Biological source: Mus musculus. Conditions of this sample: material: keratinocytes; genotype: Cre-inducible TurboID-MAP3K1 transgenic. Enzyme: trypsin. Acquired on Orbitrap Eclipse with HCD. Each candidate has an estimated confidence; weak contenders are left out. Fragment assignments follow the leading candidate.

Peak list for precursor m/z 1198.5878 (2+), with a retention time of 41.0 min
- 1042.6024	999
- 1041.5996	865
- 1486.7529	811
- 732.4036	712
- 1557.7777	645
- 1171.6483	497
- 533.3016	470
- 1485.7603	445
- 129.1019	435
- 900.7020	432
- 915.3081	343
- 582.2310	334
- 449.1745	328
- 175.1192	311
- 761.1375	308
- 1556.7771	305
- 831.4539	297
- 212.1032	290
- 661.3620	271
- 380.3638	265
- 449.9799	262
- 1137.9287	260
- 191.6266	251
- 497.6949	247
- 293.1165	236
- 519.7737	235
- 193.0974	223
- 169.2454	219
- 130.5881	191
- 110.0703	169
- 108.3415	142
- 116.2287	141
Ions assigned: y1+ = 175.1192; y5+ = 533.3016; y6+ = 661.3620; y7+ = 732.4036; y8+ = 831.4539; y10+ = 1041.5996; y14+ = 1485.7603; y15+ = 1556.7771; y10+ M+1 = 1042.6024
Candidates, best first:
- GPSNQDLQAGEEEPLVAQGLTSR | 0.90
Modified residues: none; Molecular formula: C99H162N30O39; Theoretical neutral mass: 2395.1615 Da; Precursor mass error: -0.2 ppm; Explained intensity: 39%; Bond coverage: 8 of 22; Source protein: Inactive tyrosine-protein kinase PRAG1 (Prag1, Q571I4); Position in protein: 484-506; Organism: Mus musculus; Order taken from the database: G1-Q8, G10-E13, P14-L15, G19-S22